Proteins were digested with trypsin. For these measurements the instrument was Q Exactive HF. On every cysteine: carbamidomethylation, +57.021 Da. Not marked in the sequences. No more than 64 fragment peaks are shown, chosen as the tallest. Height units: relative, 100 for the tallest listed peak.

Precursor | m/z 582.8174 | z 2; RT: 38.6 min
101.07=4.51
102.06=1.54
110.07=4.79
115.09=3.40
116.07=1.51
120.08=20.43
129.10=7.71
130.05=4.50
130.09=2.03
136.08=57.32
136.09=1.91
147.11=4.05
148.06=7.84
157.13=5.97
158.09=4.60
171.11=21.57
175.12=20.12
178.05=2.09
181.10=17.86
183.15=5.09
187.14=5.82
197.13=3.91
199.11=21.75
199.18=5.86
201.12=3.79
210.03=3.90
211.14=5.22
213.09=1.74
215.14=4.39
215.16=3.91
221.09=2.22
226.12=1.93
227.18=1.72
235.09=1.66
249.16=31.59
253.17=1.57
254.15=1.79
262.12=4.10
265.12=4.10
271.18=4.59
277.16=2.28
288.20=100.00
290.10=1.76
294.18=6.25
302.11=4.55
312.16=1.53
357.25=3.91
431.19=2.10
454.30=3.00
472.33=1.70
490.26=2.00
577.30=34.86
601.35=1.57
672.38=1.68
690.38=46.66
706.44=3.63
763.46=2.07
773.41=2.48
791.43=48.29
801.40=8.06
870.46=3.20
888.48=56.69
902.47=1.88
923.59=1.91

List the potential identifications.
- LYPTISSDIR	0.99

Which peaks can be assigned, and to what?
{"288.20": "y(2)", "136.08": "imm Y", "888.48": "y(8)", "791.43": "y(7)", "690.38": "y(6)", "577.30": "y(5)", "249.16": "a(2)", "199.11": "int. PT", "171.11": "int. PT-CO", "175.12": "y(1)", "181.10": "int. PT-H2O", "187.14": "int. TI-CO", "158.09": "y(1)-NH3", "271.18": "y(2)-NH3", "215.14": "int. TI", "197.13": "int. TI-H2O", "201.12": "int. IS", "870.46": "y(8)-H2O", "773.41": "y(7)-H2O", "277.16": "b(2)", "490.26": "y(4)", "290.10": "int. SSD"}

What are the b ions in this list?
b2.